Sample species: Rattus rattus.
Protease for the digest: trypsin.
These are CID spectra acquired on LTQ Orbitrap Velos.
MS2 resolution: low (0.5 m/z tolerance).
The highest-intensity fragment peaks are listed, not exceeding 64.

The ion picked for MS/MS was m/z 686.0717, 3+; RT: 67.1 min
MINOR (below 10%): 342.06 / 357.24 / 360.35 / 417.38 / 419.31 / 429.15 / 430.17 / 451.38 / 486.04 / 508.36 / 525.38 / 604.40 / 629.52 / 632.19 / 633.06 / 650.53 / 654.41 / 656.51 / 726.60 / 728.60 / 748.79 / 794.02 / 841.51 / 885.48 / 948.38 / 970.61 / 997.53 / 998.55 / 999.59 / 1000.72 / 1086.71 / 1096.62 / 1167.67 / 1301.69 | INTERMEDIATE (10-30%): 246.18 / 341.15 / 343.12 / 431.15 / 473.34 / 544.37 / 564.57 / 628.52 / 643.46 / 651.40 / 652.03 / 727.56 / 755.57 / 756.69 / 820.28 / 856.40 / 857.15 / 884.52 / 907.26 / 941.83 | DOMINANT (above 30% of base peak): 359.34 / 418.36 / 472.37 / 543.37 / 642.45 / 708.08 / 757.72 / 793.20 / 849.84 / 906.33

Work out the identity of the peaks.
246.18 [y2] | 359.34 [y3] | 472.37 [y4] | 543.37 [y5] | 642.45 [y6] | 755.57 [y7] | 884.52 [y8] | 999.59 [y9] | 1086.71 [y10] | 820.28 [y15++] | 418.36 [b1] | 628.52 [b3] | 727.56 [b4] | 841.51 [b5] | 970.61 [b6] | 1301.69 [b9] | 651.40 [b9++] | 708.08 [b10++] | 757.72 [b11++] | 793.20 [b12++] | 849.84 [b13++] | 906.33 [b14++] | 941.83 [b15++] | 525.38 [y5-H2O] | 656.51 [y12-H2O++] | 360.35 [y3 isotope] | 419.31 [b1 isotope] | 473.34 [y4 isotope] | 544.37 [y5 isotope] | 629.52 [b3 isotope] | 643.46 [y6 isotope] | 728.60 [b4 isotope] | 756.69 [y7 isotope] | 885.48 [y8 isotope] | 1000.72 [y9 isotope]

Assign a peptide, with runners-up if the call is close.
[iTRAQ8plex]-LPIVNESDELVAIIAR
Certainty: confident, 99%

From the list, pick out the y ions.
y2, y3, y4, y5, y6, y7, y8, y9, y10 and y15.

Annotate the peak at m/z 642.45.
m/z: 642.45 | Ion: y6 | Description: the last 6 residues (VAIIAR), charge 1+